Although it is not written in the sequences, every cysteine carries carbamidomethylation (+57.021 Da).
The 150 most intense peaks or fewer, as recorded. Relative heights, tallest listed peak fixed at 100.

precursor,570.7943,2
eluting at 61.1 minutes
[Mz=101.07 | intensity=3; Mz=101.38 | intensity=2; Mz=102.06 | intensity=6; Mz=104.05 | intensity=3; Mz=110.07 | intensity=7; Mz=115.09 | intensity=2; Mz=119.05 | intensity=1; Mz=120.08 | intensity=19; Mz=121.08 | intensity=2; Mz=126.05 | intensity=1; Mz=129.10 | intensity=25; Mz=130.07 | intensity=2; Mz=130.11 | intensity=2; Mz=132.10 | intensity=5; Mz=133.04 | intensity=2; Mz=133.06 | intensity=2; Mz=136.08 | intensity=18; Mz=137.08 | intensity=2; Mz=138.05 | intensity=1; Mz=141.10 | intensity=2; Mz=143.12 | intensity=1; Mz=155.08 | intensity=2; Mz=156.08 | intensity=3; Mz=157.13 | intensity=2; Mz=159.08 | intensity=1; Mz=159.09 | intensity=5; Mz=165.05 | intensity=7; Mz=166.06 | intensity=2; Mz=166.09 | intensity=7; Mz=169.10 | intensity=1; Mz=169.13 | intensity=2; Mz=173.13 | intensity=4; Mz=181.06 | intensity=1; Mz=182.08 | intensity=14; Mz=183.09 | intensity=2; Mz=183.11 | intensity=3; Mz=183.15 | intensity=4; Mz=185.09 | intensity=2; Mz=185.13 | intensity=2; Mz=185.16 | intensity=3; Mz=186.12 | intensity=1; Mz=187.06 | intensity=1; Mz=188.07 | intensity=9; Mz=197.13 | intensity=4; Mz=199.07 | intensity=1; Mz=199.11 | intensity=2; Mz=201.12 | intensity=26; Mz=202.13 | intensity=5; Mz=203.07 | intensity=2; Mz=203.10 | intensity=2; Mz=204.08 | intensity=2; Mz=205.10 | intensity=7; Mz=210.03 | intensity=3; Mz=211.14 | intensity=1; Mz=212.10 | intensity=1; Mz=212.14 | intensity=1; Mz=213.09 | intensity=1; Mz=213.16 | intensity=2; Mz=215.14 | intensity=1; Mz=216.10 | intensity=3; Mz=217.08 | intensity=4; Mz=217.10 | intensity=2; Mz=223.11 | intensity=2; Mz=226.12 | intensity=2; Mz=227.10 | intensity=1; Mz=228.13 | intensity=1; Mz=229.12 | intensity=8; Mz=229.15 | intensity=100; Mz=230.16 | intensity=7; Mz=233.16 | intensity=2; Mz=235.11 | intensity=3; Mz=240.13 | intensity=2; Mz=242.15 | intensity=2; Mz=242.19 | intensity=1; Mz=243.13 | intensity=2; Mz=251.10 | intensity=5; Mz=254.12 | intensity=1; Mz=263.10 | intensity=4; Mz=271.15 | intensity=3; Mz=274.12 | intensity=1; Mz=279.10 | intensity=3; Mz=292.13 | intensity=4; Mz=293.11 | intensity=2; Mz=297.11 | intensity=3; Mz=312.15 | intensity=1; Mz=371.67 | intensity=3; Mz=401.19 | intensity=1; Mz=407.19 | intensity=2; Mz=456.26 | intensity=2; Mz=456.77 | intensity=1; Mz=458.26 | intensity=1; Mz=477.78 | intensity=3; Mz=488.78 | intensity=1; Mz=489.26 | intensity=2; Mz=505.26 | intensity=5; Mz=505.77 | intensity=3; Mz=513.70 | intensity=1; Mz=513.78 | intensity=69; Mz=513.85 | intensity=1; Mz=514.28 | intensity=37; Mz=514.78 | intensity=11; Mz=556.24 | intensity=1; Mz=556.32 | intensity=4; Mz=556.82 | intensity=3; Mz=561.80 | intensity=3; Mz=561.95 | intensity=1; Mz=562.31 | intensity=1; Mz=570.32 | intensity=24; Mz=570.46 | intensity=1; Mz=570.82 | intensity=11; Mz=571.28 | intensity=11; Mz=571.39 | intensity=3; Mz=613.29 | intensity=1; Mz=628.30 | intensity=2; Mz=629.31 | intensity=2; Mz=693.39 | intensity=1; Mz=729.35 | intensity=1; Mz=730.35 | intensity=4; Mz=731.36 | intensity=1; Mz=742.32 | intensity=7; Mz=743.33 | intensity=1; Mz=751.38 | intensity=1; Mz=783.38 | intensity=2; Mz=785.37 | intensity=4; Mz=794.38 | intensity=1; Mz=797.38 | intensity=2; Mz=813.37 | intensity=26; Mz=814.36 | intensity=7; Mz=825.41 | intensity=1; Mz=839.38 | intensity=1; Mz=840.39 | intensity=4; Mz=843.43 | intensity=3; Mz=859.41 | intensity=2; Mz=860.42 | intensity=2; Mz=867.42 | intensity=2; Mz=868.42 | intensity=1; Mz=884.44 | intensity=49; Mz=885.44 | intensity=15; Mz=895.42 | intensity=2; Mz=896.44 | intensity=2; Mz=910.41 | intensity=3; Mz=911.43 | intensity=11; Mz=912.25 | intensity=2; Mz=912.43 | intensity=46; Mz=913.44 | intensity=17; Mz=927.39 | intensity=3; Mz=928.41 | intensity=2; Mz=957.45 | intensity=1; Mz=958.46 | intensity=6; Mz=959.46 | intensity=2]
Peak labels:
m/z 102.06: imm E
m/z 104.05: imm M
m/z 132.10: y1
m/z 169.13: int(VP-CO)
m/z 197.13: int(VP)
m/z 211.14: y2-H2O
m/z 212.10: int(PN)
m/z 229.15: y2
m/z 230.16: y2 13C
m/z 254.12: b2-NH3
m/z 271.15: b2
m/z 371.67: b6^2
m/z 407.19: b7^2
m/z 505.26: y9-NH3^2
m/z 505.77: y9-NH3^2 13C
m/z 513.78: y9^2
m/z 514.28: y9^2 13C
m/z 514.78: y9^2 13C2
m/z 613.29: b5
m/z 742.32: b6
m/z 743.33: b6 13C
m/z 785.37: a7
m/z 813.37: b7
m/z 814.36: b7 13C
m/z 884.44: a8
m/z 885.44: a8 13C
m/z 895.42: b8-NH3
m/z 912.43: b8
m/z 913.44: b8 13C
Interpretation: NRPNMEAVPL
How sure: secure, 99%
PTMs: none
Chemical formula: C48H81N15O15S
Precursor error: -1.5 ppm
Bond coverage: 7 of 9
From protein: Acyl-CoA synthetase short-chain family member 3, mitochondrial (ACSS3, Q9H6R3)
Organism: Homo sapiens
Measured neutral mass: 1139.574 Da
Order taken from the database: P3-M5

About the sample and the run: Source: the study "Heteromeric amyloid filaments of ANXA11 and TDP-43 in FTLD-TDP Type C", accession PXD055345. In terms of species, the sample is from Homo sapiens. Conditions of this sample: material: prefrontal cortex, sarkosyl-insoluble filament extract; clinical group: FTLD-TDP type C; extract: sarkosyl-insoluble, chymotrypsin digest; fraction: 1. The proteins had been digested by chymotrypsin. Acquired on Q Exactive Plus with HCD.